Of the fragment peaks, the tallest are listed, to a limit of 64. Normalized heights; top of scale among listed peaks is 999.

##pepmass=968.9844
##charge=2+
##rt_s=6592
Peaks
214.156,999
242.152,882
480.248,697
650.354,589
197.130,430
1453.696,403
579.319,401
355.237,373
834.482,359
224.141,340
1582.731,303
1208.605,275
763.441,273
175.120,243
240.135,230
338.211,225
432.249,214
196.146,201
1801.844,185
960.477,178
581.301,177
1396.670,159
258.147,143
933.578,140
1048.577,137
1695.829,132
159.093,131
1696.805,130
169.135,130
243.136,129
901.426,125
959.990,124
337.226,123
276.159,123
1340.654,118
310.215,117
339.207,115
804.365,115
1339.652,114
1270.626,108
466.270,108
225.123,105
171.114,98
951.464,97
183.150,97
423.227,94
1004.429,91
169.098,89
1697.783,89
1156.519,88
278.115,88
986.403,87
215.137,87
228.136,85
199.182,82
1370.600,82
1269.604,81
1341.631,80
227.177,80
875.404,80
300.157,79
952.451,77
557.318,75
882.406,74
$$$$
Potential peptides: {"QLIEGGMC[Carbamidomethyl]DVALAVGFEK": "99%"}
Modified residues: carbamidomethylation on C8 | Chemical formula: C84H137N21O27S2 | Calculated mass: 1935.9434 Da | Explained intensity: 72% | Bond coverage: 15 of 17 | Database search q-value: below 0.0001 | Neutral mass: 1935.954 Da | Residues whose order the peaks leave open: Q1-L2, E17-K18
Explained peaks:
214.156	a2
242.152	b2
480.248	y4
650.354	y6
1453.696	y14
579.319	y5
355.237	b3
834.482	y8
224.141	b2-H2O
1582.731	y15
1208.605	y11
763.441	y7
338.211	b3-NH3
960.477	precursor-NH3^2+
581.301	b6-NH3
1396.670	y13
258.147	y2-H2O
1048.577	y10
1695.829	y16
243.136	IE internal
959.990	precursor-H2O^2+
337.226	b3-H2O
276.159	y2
1340.654	b13-H2O
1339.652	y12
466.270	b4-H2O
225.123	b2-NH3
171.114	VA internal
423.227	y3
1004.429	b9
1156.519	b11-H2O
986.403	b9-H2O
228.136	AVG internal
199.182	LI-CO internal
1269.604	b12-H2O
1341.631	b13-NH3
227.177	LI internal
300.157	IEG internal

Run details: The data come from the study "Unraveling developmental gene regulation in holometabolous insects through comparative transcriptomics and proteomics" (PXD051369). Sampled organism(s): Bombyx mori. Experimental condition: material: whole animal; time: egg, freshly laid (white); stage: egg. The digesting enzyme was trypsin. The instrument in this experiment was Orbitrap Exploris 480; ions were fragmented by HCD.